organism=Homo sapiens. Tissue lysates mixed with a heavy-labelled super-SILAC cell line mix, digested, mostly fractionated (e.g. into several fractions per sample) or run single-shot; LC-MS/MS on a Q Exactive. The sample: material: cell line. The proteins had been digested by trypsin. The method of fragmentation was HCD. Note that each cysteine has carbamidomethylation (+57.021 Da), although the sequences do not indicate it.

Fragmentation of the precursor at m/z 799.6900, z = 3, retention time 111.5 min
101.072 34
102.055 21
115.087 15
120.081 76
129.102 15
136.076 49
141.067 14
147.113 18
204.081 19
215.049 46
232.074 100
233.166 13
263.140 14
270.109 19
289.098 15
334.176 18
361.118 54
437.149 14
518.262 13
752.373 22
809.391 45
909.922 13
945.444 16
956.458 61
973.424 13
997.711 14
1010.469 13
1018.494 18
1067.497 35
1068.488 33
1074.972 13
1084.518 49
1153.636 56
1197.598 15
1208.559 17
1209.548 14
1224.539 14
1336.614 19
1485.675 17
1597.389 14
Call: ACEFAGFQ[+0.9840]CQIQFGPHNEQK
Posterior probability: 55%
Alternative assignments: ACEFAGFQCQIQFGPHNEQK isolated at M+1, probability 35%; ACEFAGFQCQ[+0.9840]IQFGPHNEQK, probability 10%
Protein match: Talin-1 (TLN1, Q9Y490)
Taxon: Homo sapiens
Observed mass: 2396.048 Da
Matched peaks under the best match: b2 (232.074), immonium F (120.081), y8 (956.458), b3 (361.118), y9 (1084.518), y7 (809.391), y9-NH3 (1067.497), immonium Q (101.072), y6 (752.373), immonium E (102.055), a2 (204.081), y1 (147.113), y12 (1485.675), y16++ (945.444), y1-H2O (129.102), y10 (1197.598), internal-CQ (289.098), internal-CEF (437.149), y17-NH3++ (1010.469), y15++ (909.922), y4 (518.262), y18-NH3++ (1074.972)